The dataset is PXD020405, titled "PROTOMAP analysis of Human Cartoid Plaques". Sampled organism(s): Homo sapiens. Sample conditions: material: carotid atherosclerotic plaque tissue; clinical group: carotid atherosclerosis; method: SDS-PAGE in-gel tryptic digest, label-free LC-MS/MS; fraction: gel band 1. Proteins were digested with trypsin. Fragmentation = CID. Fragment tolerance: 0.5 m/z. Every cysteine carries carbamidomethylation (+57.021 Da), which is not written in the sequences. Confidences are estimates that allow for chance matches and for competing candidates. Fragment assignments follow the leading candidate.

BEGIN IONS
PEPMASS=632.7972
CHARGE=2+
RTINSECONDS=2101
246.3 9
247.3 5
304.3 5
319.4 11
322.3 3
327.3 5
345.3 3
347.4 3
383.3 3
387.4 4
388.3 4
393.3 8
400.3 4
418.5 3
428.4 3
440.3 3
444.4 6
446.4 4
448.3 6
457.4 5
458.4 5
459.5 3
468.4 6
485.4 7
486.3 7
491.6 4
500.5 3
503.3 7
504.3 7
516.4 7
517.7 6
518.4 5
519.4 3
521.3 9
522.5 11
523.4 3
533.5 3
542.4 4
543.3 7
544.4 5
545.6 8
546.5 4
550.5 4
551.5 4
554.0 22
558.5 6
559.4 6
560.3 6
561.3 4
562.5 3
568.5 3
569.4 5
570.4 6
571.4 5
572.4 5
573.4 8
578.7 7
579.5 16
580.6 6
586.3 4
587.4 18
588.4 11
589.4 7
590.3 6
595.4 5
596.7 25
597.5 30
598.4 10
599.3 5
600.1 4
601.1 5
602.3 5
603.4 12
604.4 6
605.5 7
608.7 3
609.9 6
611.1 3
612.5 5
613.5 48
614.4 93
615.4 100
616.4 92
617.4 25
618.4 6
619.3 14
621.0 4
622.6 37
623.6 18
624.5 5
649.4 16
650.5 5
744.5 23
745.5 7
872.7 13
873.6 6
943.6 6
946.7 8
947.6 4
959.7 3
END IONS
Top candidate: no confident match
Neutral mass: 1263.580 Da